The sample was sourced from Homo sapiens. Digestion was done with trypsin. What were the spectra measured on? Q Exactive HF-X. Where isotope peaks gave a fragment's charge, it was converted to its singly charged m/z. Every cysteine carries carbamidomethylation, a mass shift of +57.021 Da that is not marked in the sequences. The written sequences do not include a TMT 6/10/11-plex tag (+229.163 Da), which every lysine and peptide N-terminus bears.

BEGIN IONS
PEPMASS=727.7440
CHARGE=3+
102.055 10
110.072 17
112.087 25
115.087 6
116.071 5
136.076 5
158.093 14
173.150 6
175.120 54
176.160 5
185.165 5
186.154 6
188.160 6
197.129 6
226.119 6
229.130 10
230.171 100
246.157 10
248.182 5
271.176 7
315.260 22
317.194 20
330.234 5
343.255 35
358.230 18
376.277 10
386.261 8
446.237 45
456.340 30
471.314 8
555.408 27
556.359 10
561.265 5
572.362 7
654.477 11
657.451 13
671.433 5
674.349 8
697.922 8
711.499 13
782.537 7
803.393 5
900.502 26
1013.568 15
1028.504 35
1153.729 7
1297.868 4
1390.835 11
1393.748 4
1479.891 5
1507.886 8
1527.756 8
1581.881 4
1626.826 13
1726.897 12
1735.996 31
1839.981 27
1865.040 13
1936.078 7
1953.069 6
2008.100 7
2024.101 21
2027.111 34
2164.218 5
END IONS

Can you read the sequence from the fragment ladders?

The precursor has m/z 727.7440 and charge 3+, which gives a neutral mass of 2180.210 Da.

y series, reading in from the C-terminus, initial value water plus a proton (19.018):
y1 175.120: +156.102 = R
y2 246.157: +71.037 = A
y3 317.194: +71.037 = A
y4 446.237: +129.043 = E
y5 561.265: +115.028 = D
y6 674.349: +113.084 = L/I
y7 803.393: +129.044 = E
y9 1028.504: +225.111 = possibly P + Q (order not shown)
y(n) 1527.756: +499.252 = a gap that this step does not resolve
y(n) 1626.826: +99.070 = V
How far from the last y ion to MH+? 554.39 = a gap that this step does not resolve

b series, reading in from the N-terminus, initial value a proton (1.007):
b1 343.255: +342.248 = L/I with the terminal +229.16
b2 456.340: +113.085 = L/I
b3 555.408: +99.068 = V
b4 654.477: +99.069 = V
b5 711.499: +57.022 = G
b6 782.537: +71.038 = A
b(n) 1153.729: +371.192 = a gap that this step does not resolve
b(n) 1507.886: +354.157 = a gap that this step does not resolve
b(n) 1735.996: +228.110 = possibly D + L/I, or E + V, or M + P (order not shown)
b(n) 1865.040: +129.044 = E
b(n) 1936.078: +71.038 = A
Going from the last b ion to the whole peptide (MH+ minus water): 227.13 = possibly A + R, or L/I + N, or Q + V (order not shown)

Combined: LLVVGA{371.192}{225.111}ELDEAAR. These steps give only the mass of each gap. Any L could be I.

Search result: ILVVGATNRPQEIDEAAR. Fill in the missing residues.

- TNR: calculated 371.192, observed 371.192
- PQ: calculated 225.111, observed 225.111
The whole peptide comes to 2180.212 Da, against 2180.210 measured.

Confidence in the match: 0.99
Peak identities: 102.055 imm. E | 112.087 imm. R-NH3 | 158.093 y1-NH3 | 175.120 y1 | 226.119 internal PQ | 229.130 y2-NH3 | 230.171 cleaved tag | 246.157 y2 | 315.260 a1 | 317.194 y3 | 343.255 b1 | 446.237 y4 | 456.340 b2 | 555.408 b3 | 561.265 y5 | 654.477 b4 | 674.349 y6 | 711.499 b5 | 782.537 b6 | 803.393 y7 | 1028.504 y9 | 1153.729 b9 | 1479.891 a12 | 1507.886 b12 | 1527.756 y14 | 1626.826 y15 | 1735.996 b14 | 1865.040 b15 | 1936.078 b16